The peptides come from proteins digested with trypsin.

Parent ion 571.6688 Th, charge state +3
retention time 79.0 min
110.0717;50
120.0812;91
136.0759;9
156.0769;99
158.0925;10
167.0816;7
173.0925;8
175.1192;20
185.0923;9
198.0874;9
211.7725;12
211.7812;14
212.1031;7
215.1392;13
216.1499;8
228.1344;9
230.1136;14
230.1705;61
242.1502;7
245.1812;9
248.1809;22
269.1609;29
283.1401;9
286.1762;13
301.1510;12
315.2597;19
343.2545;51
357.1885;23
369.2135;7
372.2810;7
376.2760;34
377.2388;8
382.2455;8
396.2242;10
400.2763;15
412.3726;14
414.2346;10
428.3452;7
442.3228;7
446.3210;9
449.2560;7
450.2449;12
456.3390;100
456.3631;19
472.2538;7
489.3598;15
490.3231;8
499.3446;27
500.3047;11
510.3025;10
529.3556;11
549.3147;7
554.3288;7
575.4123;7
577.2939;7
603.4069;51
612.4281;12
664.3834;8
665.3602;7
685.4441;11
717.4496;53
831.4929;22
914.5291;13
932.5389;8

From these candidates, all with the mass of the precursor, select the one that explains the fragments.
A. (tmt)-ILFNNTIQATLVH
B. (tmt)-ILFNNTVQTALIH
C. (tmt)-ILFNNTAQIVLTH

(tmt)-ILFNNTVQTALIH, choice B.

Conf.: 99%
Ion assignments: H immonium (110.0717), F immonium (120.0812), y1 (156.0769), TA internal (173.0925), QT-H2O internal (212.1031), VQ internal (228.1344), QT internal (230.1136), intact tag (230.1705), y2 (269.1609), QTA-H2O internal (283.1401), TAL internal (286.1762), QTA internal (301.1510), a1 (315.2597), b1 (343.2545), y3 (382.2455), QTAL internal (414.2346), a2 (428.3452), b2 (456.3390), y5 (554.3288), a3 (575.4123), b3 (603.4069), y6-H2O (664.3834), y6-NH3 (665.3602), b4 (717.4496), b5 (831.4929), b6-H2O (914.5291), b6 (932.5389)